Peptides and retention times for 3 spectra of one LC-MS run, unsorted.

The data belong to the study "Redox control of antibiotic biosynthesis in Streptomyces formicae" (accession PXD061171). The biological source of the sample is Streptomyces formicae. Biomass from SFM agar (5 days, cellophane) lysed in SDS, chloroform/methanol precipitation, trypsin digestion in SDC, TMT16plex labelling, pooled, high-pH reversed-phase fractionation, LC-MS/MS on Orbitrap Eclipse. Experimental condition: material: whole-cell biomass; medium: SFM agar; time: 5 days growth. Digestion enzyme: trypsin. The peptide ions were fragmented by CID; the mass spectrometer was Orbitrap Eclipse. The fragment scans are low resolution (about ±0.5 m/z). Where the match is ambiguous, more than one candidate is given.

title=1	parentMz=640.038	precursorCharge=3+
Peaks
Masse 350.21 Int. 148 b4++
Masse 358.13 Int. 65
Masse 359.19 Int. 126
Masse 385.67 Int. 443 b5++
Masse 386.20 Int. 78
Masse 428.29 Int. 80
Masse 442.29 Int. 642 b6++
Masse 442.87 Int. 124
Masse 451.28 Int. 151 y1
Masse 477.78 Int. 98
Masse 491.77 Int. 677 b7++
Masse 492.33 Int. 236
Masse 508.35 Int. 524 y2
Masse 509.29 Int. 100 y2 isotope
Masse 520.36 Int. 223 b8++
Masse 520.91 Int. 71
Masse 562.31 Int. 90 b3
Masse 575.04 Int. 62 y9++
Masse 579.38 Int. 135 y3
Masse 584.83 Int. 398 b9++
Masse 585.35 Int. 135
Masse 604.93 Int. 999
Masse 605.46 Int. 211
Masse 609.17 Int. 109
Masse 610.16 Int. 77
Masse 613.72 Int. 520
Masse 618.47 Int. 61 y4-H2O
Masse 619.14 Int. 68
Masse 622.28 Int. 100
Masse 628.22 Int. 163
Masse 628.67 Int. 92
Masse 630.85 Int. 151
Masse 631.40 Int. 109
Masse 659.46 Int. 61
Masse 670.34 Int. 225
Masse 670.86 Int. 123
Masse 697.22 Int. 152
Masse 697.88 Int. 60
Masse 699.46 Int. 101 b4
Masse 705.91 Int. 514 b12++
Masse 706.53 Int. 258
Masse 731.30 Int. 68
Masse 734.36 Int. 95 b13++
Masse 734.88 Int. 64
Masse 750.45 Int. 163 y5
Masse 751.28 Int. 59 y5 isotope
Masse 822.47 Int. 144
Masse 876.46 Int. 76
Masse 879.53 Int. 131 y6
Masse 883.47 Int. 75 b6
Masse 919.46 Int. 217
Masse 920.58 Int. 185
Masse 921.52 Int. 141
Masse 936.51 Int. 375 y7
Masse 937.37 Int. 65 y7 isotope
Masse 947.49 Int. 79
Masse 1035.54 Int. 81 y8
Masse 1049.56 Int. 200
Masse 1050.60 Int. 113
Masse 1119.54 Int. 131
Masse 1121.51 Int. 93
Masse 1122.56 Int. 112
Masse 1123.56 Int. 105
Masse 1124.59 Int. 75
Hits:
1) [TMTpro]-GTVHALVGENGAGK[TMTpro] - near certain
tR = 53.7 min

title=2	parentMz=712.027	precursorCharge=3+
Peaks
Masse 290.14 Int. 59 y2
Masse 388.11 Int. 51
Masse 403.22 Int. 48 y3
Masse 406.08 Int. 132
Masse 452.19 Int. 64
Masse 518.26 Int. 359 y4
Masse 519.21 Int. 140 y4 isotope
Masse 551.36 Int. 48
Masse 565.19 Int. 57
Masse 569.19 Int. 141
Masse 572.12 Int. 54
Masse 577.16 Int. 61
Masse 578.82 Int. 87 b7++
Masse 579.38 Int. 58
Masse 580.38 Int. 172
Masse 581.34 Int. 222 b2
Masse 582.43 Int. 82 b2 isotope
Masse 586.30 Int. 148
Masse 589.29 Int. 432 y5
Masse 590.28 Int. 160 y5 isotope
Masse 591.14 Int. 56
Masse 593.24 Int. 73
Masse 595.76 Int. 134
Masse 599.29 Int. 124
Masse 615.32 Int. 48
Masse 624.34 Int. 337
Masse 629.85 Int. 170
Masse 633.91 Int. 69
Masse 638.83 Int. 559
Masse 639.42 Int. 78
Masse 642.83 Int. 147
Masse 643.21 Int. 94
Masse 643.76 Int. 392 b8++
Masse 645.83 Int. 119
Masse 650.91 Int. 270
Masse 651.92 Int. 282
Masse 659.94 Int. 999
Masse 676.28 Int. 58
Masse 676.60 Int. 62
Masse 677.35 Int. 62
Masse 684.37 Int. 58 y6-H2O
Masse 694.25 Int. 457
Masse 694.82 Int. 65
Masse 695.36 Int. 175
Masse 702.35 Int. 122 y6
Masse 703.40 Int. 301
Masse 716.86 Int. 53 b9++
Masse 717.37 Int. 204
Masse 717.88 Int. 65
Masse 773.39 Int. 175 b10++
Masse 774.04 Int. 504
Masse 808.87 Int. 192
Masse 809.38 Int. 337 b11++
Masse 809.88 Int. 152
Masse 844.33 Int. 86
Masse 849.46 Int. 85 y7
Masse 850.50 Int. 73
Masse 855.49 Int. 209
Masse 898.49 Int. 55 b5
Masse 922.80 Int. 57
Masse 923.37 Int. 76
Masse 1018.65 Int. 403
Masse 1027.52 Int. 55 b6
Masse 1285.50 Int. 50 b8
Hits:
1) [TMTpro]-YLPGYEEEFLADLDR - near certain
tR = 97.4 min

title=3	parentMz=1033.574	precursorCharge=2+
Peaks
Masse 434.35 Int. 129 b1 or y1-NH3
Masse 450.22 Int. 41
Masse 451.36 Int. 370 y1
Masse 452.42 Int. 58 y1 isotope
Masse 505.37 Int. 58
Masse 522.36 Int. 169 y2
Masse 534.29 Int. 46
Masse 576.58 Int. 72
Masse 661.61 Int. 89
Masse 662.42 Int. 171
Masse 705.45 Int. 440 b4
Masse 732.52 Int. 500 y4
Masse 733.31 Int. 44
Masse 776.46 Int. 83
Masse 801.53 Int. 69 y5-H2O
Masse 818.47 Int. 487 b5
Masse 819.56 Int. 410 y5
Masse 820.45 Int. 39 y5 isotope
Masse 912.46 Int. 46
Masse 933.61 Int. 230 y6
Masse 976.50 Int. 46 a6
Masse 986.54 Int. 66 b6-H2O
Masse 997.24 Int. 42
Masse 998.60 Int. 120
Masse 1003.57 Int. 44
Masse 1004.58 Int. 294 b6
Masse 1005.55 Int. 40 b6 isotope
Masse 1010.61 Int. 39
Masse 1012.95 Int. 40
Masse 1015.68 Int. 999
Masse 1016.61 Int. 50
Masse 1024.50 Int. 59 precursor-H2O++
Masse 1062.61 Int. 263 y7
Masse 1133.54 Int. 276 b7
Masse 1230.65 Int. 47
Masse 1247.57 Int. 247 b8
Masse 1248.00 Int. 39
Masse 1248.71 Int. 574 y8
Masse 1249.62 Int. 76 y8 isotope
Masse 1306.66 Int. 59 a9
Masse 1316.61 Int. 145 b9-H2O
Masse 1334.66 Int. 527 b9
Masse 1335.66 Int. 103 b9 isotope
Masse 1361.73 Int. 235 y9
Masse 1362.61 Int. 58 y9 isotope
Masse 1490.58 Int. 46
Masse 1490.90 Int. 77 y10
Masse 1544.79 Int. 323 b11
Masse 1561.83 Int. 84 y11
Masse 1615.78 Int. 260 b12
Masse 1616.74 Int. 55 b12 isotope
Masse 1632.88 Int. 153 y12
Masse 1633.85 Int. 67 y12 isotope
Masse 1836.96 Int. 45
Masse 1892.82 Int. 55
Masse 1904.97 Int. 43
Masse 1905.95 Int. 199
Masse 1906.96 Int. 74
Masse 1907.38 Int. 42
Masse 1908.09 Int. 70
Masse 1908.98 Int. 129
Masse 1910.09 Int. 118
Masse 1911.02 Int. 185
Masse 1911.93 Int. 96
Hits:
1) [TMTpro]-EAAELWENSPIAK[TMTpro] - near certain
tR = 81.8 min